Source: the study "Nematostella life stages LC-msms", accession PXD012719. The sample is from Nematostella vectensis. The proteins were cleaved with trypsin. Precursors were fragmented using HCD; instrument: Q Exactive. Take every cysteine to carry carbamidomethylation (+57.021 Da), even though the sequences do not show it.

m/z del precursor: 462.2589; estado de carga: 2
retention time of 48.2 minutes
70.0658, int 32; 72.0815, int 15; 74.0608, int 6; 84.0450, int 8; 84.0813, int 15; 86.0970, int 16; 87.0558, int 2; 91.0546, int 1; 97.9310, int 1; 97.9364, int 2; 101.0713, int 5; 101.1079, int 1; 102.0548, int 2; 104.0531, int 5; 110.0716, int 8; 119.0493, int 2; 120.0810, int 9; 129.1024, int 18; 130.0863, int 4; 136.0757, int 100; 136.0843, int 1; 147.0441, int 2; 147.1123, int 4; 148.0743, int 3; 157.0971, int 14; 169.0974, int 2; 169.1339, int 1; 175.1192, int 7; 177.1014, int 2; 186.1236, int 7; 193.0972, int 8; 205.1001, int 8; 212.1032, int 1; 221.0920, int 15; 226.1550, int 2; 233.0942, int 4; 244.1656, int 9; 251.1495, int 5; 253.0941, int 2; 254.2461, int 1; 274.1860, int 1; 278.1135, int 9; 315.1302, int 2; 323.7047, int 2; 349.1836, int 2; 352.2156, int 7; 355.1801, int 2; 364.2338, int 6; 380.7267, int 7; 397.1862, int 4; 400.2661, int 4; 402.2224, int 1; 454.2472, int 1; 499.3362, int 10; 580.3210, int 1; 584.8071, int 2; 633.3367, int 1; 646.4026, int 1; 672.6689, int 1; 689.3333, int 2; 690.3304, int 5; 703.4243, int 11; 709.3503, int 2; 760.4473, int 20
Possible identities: {"YGGFVRPK": "secure, 99%"}
Chemical formula: C44H66N12O10; Theoretical neutral mass: 922.5025 Da; Error: +0.8 ppm; Cleavages seen: 7 of 7; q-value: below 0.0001; From protein: CAP-Gly domain-containing protein (NEMVEDRAFT_v1g186704, A7S7S7); Position in protein: 219-226; Measured neutral mass: 922.503 Da; Residues whose order the peaks leave open: none
Peaks accounted for: 147.11 [y1], 244.17 [y2], 400.27 [y3], 499.34 [y4], 646.40 [y5], 323.70 [y5 2+], 703.42 [y6], 352.22 [y6 2+], 760.45 [y7], 380.73 [y7 2+], 221.09 [b2], 278.11 [b3], 129.10 [y1-H2O], 130.09 [y1-NH3], 226.16 [y2-H2O], 193.10 [a2], 70.07 [imm P], 72.08 [imm V], 84.08 [imm K-NH3], 101.11 [imm K], 120.08 [imm F], 136.08 [imm Y]